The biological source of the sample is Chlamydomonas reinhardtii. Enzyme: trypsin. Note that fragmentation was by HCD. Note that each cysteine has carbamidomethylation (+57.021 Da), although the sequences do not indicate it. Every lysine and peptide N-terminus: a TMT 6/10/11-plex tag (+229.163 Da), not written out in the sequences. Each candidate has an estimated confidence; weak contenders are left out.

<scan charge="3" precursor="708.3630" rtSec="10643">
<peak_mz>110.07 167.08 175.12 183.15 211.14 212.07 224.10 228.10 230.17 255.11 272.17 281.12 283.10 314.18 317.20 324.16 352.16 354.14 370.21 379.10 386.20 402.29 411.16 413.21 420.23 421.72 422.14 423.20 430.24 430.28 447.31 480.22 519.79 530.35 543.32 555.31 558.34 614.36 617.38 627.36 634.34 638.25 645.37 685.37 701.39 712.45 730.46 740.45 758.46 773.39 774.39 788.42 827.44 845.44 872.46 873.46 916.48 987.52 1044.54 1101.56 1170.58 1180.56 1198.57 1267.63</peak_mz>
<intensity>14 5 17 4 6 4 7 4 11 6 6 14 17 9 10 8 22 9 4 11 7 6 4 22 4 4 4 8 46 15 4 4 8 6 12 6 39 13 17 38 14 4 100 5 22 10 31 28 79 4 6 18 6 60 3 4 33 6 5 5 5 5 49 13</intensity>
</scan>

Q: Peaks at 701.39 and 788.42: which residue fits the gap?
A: The residue mass of serine (S) is 87.03, which matches the gap of 87.03.

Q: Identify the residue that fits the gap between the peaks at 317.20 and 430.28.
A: Measured gap 113.08 versus residue mass 113.08: a match to leucine or isoleucine (L/I).

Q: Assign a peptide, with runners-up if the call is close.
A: SLQSLPS[Phospho]GGAAGSSALPSAR (confidence 99%)

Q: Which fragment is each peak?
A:
y1: 175.12
internal-LP-CO: 183.15
internal-LP: 211.14
tag ion: 230.17
b1: 317.20
internal-PS[Phospho]GG: 379.10
y8-NH3^2: 386.20
a2: 402.29
y4-NH3: 413.21
y4: 430.24
b2: 430.28
a3: 530.35
y5: 543.32
b3: 558.34
y6: 614.36
a4: 617.38
b4-H2O: 627.36
b4: 645.37
y7: 701.39
a5: 730.46
b5-H2O: 740.45
b5: 758.46
y8: 788.42
y9-H2O: 827.44
y9: 845.44
y10: 916.48
y11: 987.52
y12: 1044.54
y13: 1101.56
y14-H3PO4: 1170.58
y15-H3PO4: 1267.63

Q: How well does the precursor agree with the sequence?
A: The theoretical m/z is 708.3614, which gives an error of +2.3 ppm.

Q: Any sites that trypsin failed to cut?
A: No, none.